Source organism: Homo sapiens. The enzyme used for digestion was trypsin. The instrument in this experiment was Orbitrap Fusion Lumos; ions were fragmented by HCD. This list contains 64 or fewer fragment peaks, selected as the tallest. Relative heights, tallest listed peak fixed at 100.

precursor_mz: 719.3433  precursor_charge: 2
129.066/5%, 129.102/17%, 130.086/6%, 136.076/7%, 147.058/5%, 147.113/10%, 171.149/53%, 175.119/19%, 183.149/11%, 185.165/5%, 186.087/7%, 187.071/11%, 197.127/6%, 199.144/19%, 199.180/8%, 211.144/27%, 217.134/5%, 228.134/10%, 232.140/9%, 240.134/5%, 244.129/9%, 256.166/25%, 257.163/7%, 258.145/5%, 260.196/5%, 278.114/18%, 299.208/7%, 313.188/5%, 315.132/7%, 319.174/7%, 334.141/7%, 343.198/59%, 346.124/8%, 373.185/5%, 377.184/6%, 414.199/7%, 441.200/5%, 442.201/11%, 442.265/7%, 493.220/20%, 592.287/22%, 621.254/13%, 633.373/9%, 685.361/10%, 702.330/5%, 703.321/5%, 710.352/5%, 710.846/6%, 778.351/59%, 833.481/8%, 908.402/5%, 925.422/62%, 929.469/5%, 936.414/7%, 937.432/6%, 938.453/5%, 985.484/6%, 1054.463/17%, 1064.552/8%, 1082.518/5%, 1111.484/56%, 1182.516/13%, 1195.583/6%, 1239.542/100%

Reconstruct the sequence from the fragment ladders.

The neutral mass is 1436.672 Da for the 2+ precursor at m/z 719.3433.

y ladder as read from the C-terminus, with water plus a proton (19.018) as the base:
y1 175.119: +156.101 = R
y2 232.140: +57.021 = G
y3 319.174: +87.034 = S
y(n) 493.220: +174.046 = tentatively S + S
y(n) 592.287: +99.067 = V
y(n) 778.351: +186.064 = a gap, perhaps W, or A + D, or E + G
y(n) 925.422: +147.071 = F
y(n) 1054.463: +129.041 = E
y(n) 1111.484: +57.021 = G
y(n) 1182.516: +71.032 = A
y(n) 1239.542: +57.026 = G
Going from the last y ion to the whole peptide (MH+): 198.14 = tentatively V + V

b ions: N-terminus first, starting mass one proton (1.007):
b2 199.144: +198.137 = tentatively V + V
b3 256.166: +57.022 = G

What the steps support is <gap 198.137>GAGEF<gap 186.064>V<gap 174.046>SGR; they leave the rest open.

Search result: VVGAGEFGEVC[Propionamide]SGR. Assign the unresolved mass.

Gap 198.137 -> VV (198.137)
Gap 186.064 -> GE (186.064)
Gap 174.046 -> C[Propionamide] (174.046)
Whole peptide: calculated 1436.672 Da, measured 1436.672.

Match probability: 90%
Explained peaks: 1239.542 y12; 925.422 y8; 778.351 y7; 1111.484 y10; 171.149 a2; 256.166 b3; 592.287 y5; 493.220 y4; 175.119 y1; 199.144 b2; 1054.463 y9; 1182.516 y11; 187.071 int. GE; 228.134 int. VGA; 232.140 y2; 315.132 int. GAGE; 334.141 int. GEF; 319.174 y3; 186.087 int. GAG; 129.066 int. GA; 908.402 y8-NH3; 703.321 y6-H2O